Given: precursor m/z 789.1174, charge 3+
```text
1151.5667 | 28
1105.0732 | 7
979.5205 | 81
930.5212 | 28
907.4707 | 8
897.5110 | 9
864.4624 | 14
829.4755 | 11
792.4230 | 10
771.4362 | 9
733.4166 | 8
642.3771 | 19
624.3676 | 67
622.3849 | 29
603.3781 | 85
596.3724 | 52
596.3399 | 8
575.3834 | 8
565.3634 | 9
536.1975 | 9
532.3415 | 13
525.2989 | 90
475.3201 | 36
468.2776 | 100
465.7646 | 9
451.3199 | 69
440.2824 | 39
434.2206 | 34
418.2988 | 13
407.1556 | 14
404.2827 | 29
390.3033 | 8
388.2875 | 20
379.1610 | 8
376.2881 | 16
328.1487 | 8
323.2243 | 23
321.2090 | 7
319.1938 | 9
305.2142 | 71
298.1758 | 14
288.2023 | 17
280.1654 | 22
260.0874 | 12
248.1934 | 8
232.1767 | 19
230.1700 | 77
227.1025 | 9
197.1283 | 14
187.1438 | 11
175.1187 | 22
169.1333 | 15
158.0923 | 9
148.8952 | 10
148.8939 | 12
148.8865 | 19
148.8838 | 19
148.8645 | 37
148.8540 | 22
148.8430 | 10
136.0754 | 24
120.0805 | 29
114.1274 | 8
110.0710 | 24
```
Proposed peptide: [TMTpro]-VAQPETPVTLQFQGNK[TMTpro]
ID confidence: 0.99
Formula: C94[13C]14H175N23[15N]4O31
Share of listed intensity explained: 31%
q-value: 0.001
From protein: E1A-binding protein p400 (Ep400, Q8CHI8)
Order not fixed by the main ion series: P4-E5, P7-Q11, F12-Q13
Explained peaks:
- imm(F), 120.0805
- int. TPV-H2O, 280.1654
- int. TPV, 298.1758
- whole tag, 305.2142
- int. PET, 328.1487
- a1, 376.2881
- b1, 404.2827
- y1, 451.3199
- b2, 475.3201
- y2, 565.3634
- a3, 575.3834
- b3, 603.3781
- y3, 622.3849
- y4-NH3, 733.4166
- b5, 829.4755
- y5, 897.5110
- b6, 930.5212

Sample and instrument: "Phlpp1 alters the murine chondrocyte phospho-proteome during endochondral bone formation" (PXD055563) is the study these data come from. Biological source: Mus musculus. Experimental condition: material: chondrocytes; extract: total protein (unenriched); fraction: 08. Peptides were produced with trypsin as the protease. The instrument used was Orbitrap Fusion Lumos.